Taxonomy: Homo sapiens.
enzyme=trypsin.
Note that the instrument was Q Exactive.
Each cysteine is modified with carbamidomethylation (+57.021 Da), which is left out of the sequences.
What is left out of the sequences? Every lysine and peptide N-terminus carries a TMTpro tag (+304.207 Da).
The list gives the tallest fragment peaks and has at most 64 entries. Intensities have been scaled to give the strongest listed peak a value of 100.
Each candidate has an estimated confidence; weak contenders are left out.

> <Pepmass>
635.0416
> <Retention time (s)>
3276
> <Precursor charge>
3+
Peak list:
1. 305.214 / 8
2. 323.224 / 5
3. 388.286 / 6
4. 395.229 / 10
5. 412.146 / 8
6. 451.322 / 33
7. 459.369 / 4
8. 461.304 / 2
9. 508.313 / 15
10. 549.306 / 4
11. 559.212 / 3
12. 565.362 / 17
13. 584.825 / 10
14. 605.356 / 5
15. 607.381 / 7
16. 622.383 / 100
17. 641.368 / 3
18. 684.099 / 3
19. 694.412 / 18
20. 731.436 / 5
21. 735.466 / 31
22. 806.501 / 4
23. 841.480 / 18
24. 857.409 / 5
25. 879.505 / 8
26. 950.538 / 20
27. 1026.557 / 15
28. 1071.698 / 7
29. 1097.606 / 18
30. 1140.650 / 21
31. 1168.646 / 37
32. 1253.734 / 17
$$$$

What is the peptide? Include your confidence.
RSSIMAFAIGNK
ID confidence: 0.99

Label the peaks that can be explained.
y1 (451.322), y2 (565.362), y3 (622.383), y4 (735.466), y5 (806.501), b5 (879.505), b6 (950.538), b7 (1097.606), b7^2+ (549.306), b8 (1168.646), b8^2+ (584.825), b9^2+ (641.368), y3-17 (605.356), b4-17 (731.436), a3 (607.381), a8 (1140.650), intact tag (305.214)

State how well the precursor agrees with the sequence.
Theoretical m/z 635.0408; mass error +1.2 ppm.

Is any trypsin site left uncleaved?
1; cleavage was missed after R1.

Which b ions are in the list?
b5, b6, b7, b8 and b9.

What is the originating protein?
Collagen alpha-3(VI) chain (COL6A3, P12111), residues 574 to 585.